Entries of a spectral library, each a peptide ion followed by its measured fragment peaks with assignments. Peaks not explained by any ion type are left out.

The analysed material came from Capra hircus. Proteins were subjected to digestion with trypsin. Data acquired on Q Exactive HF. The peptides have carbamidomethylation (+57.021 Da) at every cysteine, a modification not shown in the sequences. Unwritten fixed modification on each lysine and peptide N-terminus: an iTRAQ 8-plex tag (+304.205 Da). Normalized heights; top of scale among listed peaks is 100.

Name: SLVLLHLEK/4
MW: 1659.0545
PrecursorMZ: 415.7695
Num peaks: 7
110.071 100 imm H
392.240 44 b1
451.314 17 y1
487.313 11 b2-H2O
505.329 23 b2
580.355 26 y2
693.441 33 y3
Conf.: confident

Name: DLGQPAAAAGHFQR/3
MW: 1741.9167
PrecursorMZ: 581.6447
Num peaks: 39
101.071 27 imm Q
110.071 35 imm H
129.066 13 internal AG
141.103 27 internal PA-CO
167.093 4 internal GH-CO
169.097 33 internal PA
175.119 20 y1
186.087 11 internal GQ
195.088 5 internal GH
240.133 18 internal PAA
266.126 7 internal AGH
285.135 7 internal HF
294.155 9 y4²⁺
303.179 7 y2
322.668 7 y5²⁺
337.163 4 internal AAGH
358.185 5 y6²⁺
413.193 5 internal HFQ
420.235 100 b1
433.221 4 y3-NH3
450.246 14 y3
505.328 10 a2
533.321 38 b2
587.307 13 y4
590.341 44 b3
644.325 29 y5
690.407 15 a4
698.337 7 y6-NH3
701.374 6 b4-NH3
715.364 29 y6
718.399 77 b4
769.374 5 y7-NH3
786.404 31 y7
840.404 5 y8-NH3
857.438 48 y8
869.453 6 b6-NH3
928.475 26 y9
1008.508 5 y10-NH3
1025.525 25 y10
Conf.: confident

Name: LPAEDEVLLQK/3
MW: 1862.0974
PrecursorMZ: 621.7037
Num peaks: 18
101.071 7 imm Q
102.055 22 imm E
169.097 6 internal PA
245.077 7 internal ED
390.299 8 a1
413.166 16 internal PAED
418.292 100 b1
451.313 36 y1
561.362 5 y2-H2O
562.349 14 y2-NH3
579.372 12 y2
586.379 8 b3
692.461 13 y3
715.430 7 b4
805.543 4 y4
830.448 17 b5
959.494 30 b6
1058.561 9 b7
Conf.: confident

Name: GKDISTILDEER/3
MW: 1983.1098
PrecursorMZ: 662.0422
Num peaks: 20
102.055 15 imm E
112.087 16 imm R-NH3
158.093 19 y1-NH3
175.119 100 y1
287.137 10 y2-NH3
304.163 56 y2
362.230 26 b1
397.764 11 b2²⁺
415.194 11 y3-H2O
433.203 62 y3
455.282 93 b3²⁺
511.820 14 b4²⁺
546.338 13 b5-H2O²⁺
548.227 14 y4
555.341 22 b5²⁺
596.856 27 b6-H2O²⁺
774.402 14 y6
875.457 10 y7
962.486 17 y8
1075.572 26 y9
Conf.: confident

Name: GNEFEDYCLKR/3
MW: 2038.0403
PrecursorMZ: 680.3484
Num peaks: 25
102.055 38 imm E
112.087 13 imm R-NH3
133.043 18 imm C(cam)
136.076 81 imm Y
158.093 11 y1-NH3
175.119 100 y1
305.210 47 cleaved tag
362.229 45 b1
448.284 9 a2
476.272 55 b2
522.299 85 y5²⁺
577.325 14 a3
579.817 13 y6²⁺
605.314 65 b3
607.415 13 y2
674.672 14 p-NH3³⁺
724.385 18 a4
752.387 19 b4
880.518 18 y4
881.420 10 b5
996.460 59 b6
1043.600 37 y5
1158.619 24 y6
1287.661 19 y7
1434.737 14 y8
Conf.: confident

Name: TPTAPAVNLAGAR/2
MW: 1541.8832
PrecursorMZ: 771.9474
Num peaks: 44
112.087 2 imm R-NH3
158.092 2 y1-NH3
169.097 5 internal AP
171.114 2 internal AV
175.119 14 y1
181.097 3 internal PT-H2O
199.108 2 internal PT
228.135 2 internal NL
240.134 2 internal APA
252.135 4 internal PTA-H2O
268.167 4 internal PAV
270.145 2 internal PTA
286.151 3 y3-NH3
299.173 2 internal NLA
303.178 3 y3
339.203 1 internal APAV
357.188 2 y4-NH3
374.218 4 y4
378.259 2 a1
382.209 7 internal PAVN
398.238 1 internal AVNL
406.256 21 b1
434.755 1 y9²⁺
438.233 3 internal PTAPA
470.272 1 y10²⁺
487.299 4 y5
495.292 5 internal PAVNL
566.326 3 internal PAVNLA
584.316 4 y6-NH3
586.343 2 b3-H2O
601.341 5 y6
657.384 2 b4-H2O
675.394 4 b4
700.406 3 y7
762.939 5 p-H2O²⁺
843.483 2 b6
851.471 5 y9-NH3
868.500 33 y9
939.539 10 y10
1022.579 1 y11-H2O
1040.583 10 y11
1056.589 1 b8
1119.624 6 y12-H2O
1137.637 100 y12
Conf.: confident